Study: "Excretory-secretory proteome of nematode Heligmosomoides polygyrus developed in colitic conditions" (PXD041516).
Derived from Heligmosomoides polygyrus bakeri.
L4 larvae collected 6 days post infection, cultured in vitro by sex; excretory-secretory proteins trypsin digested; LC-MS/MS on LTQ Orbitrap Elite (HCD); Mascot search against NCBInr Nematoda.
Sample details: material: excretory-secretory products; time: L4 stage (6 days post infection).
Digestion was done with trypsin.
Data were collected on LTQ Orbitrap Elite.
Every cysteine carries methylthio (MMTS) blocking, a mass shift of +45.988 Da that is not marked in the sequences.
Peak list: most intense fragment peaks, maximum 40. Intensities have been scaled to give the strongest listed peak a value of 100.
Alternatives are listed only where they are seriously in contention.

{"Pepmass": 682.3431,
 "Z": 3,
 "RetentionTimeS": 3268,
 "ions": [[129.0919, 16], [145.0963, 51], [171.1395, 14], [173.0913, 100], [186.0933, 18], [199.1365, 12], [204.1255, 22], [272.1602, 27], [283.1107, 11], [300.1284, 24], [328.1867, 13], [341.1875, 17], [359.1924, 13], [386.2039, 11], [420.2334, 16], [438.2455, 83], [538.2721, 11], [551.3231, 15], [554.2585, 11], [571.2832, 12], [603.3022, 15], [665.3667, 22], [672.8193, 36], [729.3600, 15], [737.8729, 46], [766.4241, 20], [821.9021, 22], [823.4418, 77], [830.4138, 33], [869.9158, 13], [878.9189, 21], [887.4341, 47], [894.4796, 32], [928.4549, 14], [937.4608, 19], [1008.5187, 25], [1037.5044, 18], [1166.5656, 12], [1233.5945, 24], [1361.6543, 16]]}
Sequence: TAVNGQLQN(-nh3)GANAGTNLPHGK (confidence 0.60) or TAVNGQLQ(-nh3)NGANAGTNLPHGK (confidence 0.05)
Too few site-determining ions to place the modification firmly.
Assignments (best match):
145.0963,a2
173.0913,b2
272.1602,b3
300.1284,int. NGQ
386.2039,b4
420.2334,y4-H2O
438.2455,y4
554.2585,b6-NH3
571.2832,b6
665.3667,y6
672.8193,y14-NH3(2+)
729.3600,y15-NH3(2+)
737.8729,y15(2+)
766.4241,y7
821.9021,y17-NH3(2+)
823.4418,y8
830.4138,y17(2+)
878.9189,y18-NH3(2+)
887.4341,y18(2+)
894.4796,y9
928.4549,y19-NH3(2+)
1008.5187,y10
1037.5044,b11
1233.5945,y13
1361.6543,y14